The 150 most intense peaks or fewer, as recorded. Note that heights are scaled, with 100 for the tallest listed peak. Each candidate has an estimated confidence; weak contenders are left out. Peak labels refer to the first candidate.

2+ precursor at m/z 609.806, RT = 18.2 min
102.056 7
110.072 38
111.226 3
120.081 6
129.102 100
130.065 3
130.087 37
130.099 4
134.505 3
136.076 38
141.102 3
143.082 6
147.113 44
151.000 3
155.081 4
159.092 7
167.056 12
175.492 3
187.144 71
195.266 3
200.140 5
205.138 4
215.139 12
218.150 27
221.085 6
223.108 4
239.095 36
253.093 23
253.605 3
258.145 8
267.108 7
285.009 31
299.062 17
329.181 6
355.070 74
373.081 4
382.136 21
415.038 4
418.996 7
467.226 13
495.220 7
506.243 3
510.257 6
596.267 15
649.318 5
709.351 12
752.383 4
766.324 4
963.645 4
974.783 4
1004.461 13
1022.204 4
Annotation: 147.113: y1 +K, 218.150: y2 +A, 510.257: y4 +YE, 752.383: y6 +EI, 1004.461: y8 +N[Deamidated]H, 215.139: b2 +TL, 467.226: b4 +N[Deamidated]H, 596.267: b5 +E, 709.351: b6 +I, 129.102: y1-H2O, 130.087: y1-NH3, 200.140: y2-H2O, 329.181: y3-H2O, 187.144: a2, 253.093: N[Deamidated]H internal, 267.108: HE internal, 382.136: N[Deamidated]HE internal, 495.220: LN[Deamidated]HE internal, 102.056: imm. E, 110.072: imm. H, 136.076: imm. Y
Leading candidate: TLN[Deamidated]HEIYEAK
How sure: very strong
Modified residues: deamidation on N3; Calculated mass: 1217.5928 Da; Intensity explained: 64%; Bond coverage: 6 of 9; Observed mass: 1217.597 Da

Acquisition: The sample comes from Mus musculus. Conditions of this sample: fraction: SAX fraction pH 3. The proteins had been digested by trypsin. Dissociation method: HCD.